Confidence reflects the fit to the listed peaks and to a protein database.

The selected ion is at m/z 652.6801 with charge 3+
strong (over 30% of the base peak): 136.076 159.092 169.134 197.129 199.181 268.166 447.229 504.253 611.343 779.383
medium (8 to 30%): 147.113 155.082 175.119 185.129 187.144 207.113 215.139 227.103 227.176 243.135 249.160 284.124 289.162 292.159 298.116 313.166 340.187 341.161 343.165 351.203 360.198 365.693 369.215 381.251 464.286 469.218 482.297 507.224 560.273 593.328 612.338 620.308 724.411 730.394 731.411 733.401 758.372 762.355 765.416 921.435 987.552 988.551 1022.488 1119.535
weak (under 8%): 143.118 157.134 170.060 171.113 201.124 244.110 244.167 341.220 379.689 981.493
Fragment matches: 175.119 (y1 +R), 289.162 (y3 +GG), 360.198 (y4 +A), 447.229 (y5 +S), 504.253 (y6 +G), 779.383 (y8 +QF), 1022.488 (y10 +GW), 1119.535 (y11 +P), 560.273 (y11++), 227.176 (b2 +LL), 762.355 (y8-NH3), 758.372 (y15-H2O++), 199.181 (a2), 268.166 (int. PVA), 284.124 (int. EPG), 340.187 (int. LEP), 341.161 (int. PGW), 369.215 (int. PVAT), 381.251 (int. LPVA), 469.218 (int. PGWQ), 482.297 (int. PVATL), 611.343 (int. PVATLE), 159.092 (imm W)
Proposed sequence: LLPVATLEPGWQFGSAGGR (0.99)
Mods: none | Theoretical neutral mass: 1955.0265 Da | Error: -4.1 ppm | Matched intensity: 52% | Source protein: Unconventional myosin-XVB (MYO15B, Q96JP2) | Observed mass: 1955.018 Da | Order not shown by the fragments: P3-E8, G10-W11, Q12-F13

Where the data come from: Taxonomy: Homo sapiens. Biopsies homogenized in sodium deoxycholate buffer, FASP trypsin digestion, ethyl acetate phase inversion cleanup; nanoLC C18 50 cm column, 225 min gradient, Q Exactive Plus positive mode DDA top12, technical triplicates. Conditions of this sample: material: colon mucosa biopsy (sigmoid); clinical group: healthy control; method: nanoLC C18, Q Exactive Plus, positive DDA, label-free. Proteins were digested with trypsin. These are HCD spectra.